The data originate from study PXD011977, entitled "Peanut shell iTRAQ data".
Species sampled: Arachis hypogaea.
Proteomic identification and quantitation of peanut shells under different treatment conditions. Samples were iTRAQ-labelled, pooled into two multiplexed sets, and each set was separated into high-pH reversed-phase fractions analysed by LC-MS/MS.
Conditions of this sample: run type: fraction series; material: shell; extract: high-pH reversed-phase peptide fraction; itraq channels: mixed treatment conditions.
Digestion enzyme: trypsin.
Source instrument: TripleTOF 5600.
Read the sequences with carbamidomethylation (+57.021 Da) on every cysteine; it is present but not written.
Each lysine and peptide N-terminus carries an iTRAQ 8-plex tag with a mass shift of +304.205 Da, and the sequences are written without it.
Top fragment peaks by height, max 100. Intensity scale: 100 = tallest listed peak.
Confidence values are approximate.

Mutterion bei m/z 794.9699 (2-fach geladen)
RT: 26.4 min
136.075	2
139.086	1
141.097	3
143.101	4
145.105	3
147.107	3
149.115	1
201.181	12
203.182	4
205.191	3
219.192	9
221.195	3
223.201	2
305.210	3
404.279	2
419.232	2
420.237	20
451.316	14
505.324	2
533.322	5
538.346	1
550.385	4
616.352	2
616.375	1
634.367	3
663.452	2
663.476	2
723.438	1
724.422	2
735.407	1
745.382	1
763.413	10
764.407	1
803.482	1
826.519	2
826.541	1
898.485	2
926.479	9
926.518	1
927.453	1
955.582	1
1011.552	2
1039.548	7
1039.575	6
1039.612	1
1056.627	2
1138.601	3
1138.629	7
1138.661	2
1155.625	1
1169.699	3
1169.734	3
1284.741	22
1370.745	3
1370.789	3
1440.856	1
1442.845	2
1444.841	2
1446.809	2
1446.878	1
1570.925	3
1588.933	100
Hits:
#1 DLTEYLVK - secure
Modified residues: only the fixed ones; Molecular formula: C59[13C]14H121N15[15N]2O21; Error: -5.1 ppm; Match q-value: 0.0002; Observed mass: 1587.925 Da; Residues whose order the peaks leave open: none
Fragment matches: Y immonium at 136.075, whole tag at 305.210, b1 at 420.237, y1 at 451.316, a2 at 505.324, b2 at 533.322, y2 at 550.385, b3-H2O at 616.352, b3 at 634.367, y3 at 663.476, b4 at 763.413, y4 at 826.541, a5 at 898.485, b5 at 926.479, y5 at 955.582, b6 at 1039.548, y6-NH3 at 1039.612, y6 at 1056.627, b7 at 1138.629, y7 at 1169.699, prec at 1588.933